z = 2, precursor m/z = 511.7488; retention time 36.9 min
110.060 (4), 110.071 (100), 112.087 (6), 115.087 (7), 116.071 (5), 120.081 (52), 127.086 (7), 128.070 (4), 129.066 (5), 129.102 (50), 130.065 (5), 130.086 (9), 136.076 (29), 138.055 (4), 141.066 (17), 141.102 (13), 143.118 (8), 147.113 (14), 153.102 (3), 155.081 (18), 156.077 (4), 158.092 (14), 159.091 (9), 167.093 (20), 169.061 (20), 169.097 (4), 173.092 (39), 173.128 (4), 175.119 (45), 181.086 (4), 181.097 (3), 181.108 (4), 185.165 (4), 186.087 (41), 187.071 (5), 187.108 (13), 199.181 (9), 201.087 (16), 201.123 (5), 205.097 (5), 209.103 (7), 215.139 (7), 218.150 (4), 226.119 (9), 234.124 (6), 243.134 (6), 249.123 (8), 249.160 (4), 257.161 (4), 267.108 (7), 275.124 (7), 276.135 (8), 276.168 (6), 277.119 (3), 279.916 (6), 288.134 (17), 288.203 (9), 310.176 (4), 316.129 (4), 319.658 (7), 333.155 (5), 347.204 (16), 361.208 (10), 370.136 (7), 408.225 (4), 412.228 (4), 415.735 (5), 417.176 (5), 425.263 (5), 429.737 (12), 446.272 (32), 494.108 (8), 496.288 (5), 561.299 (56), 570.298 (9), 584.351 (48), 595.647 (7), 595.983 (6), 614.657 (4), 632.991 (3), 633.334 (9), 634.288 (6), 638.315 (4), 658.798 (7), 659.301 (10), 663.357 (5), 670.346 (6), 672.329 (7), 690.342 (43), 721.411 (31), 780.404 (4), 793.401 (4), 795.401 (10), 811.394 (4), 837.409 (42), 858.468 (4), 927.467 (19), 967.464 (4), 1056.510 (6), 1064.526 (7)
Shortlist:
#1 ANFEDVATR [0.99]
PTMs: none
Precursor mass error: +0.2 ppm
Explained intensity: 31%
Cleavages seen: 7 of 8
Residues whose order the peaks leave open: A1-N2
Fragment annotation: [(112.087, "imm R-NH3"), (120.081, "imm F"), (158.092, "a2"), (169.061, "b2-NH3"), (175.119, "y1"), (186.087, "b2"), (276.168, "y2"), (316.129, "b3-NH3"), (333.155, "b3"), (347.204, "y3"), (446.272, "y4"), (561.299, "y5"), (672.329, "y6-H2O"), (690.342, "y6"), (837.409, "y7")]

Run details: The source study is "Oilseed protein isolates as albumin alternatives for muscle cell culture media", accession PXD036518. Conditions of this sample: organism: Brassica napus; material: rapeseed protein isolate; extract: alkaline extraction, acid precipitation, soluble at pH 7.2, ultrafiltration 3 kDa. Enzyme: trypsin. Instrument and fragmentation method: Orbitrap Exploris 480, HCD.